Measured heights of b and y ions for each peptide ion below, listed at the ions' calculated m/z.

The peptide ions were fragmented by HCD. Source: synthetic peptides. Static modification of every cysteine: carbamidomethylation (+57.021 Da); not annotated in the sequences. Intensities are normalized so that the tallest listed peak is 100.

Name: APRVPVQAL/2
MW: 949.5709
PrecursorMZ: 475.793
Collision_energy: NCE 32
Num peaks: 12
132.10 45 y1+
203.14 47 y2+
261.16 36 b5++
310.70 8 b6++
325.20 20 b3+
331.20 5 y3+
374.73 28 b7++
410.25 8 b8++
424.27 26 b4+
620.39 100 b6+
748.45 84 b7+
819.48 22 b8+

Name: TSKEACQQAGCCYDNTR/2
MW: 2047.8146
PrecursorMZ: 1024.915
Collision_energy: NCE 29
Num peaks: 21
175.12 14 y1+
317.18 14 b3+
390.21 50 y3+
446.22 45 b4+
505.24 22 y4+
517.26 35 b5+
668.30 15 y5+
677.29 21 b6+
805.35 19 b7+
828.33 23 y6+
930.87 56 y15++
933.41 21 b8+
1004.45 29 b9+
1045.38 100 y8+
1116.42 72 y9+
1244.48 38 y10+
1372.54 39 y11+
1532.57 54 y12+
1603.60 59 y13+
1659.62 27 b14+
1732.65 23 y14+

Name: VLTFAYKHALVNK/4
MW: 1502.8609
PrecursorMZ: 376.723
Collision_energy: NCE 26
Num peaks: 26
147.11 15 y1+
213.16 14 b2+
261.16 28 y2+
272.68 1 y5++
314.21 2 b3+
324.86 1 y8+++
341.21 12 y6++
348.54 2 y9+++
360.22 19 y3+
397.56 26 y10+++
405.25 12 y7++
431.24 54 y11+++
453.26 1 b12+++
468.94 40 y12+++
473.31 11 y4+
486.78 27 y8++
516.29 2 b9++
522.30 96 y9++
544.35 14 y5+
595.84 100 y10++
646.36 56 y11++
681.40 20 y6+
809.50 5 y7+
972.56 3 y8+
1031.57 2 b9+
1043.60 2 y9+

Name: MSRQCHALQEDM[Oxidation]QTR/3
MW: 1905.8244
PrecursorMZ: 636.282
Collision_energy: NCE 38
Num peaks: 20
175.12 17 y1+
276.17 6 y2+
375.18 8 b3+
400.67 100 b6++
404.23 8 y3+
436.19 75 b7++
492.73 17 b8++
503.24 10 b4+
551.26 10 y4+
556.76 10 b9++
621.28 4 b10++
663.27 31 b5+
666.29 6 y5+
678.79 4 b11++
795.33 8 y6+
800.33 19 b6+
871.37 15 b7+
923.39 10 y7+
984.45 8 b8+
1036.47 6 y8+

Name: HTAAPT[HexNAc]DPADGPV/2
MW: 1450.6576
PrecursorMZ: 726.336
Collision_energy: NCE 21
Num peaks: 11
215.14 100 y2+
272.16 61 y3+
381.19 40 b4+
387.19 29 y4+
555.28 49 y6+
670.30 15 y7+
897.39 12 b7+
1065.48 24 b9+
1071.48 11 y9+
1180.51 41 b10+
1237.53 56 b11+

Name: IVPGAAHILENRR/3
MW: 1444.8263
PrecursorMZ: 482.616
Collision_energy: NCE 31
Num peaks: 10
175.12 4 y1+
213.16 7 b2+
223.14 2 y3++
445.26 1 y3+
469.27 3 y7++
504.79 2 y8++
540.31 6 y9++
568.82 27 y10++
617.34 100 y11++
666.88 1 y12++

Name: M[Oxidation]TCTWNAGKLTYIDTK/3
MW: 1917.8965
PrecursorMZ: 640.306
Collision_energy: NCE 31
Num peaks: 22
147.11 35 y1+
248.16 100 y2+
249.09 24 b2+
363.19 24 y3+
409.12 6 b3+
476.27 14 y4+
491.28 5 y8++
510.17 4 b4+
519.80 6 y9++
555.31 10 y10++
612.34 21 y11++
639.33 20 y5+
705.37 25 y12++
740.38 33 y6+
755.90 25 y13++
835.91 31 y14++
853.47 36 y7+
886.44 12 y15++
981.56 3 y8+
1038.58 17 y9+
1109.62 10 y10+
1223.66 10 y11+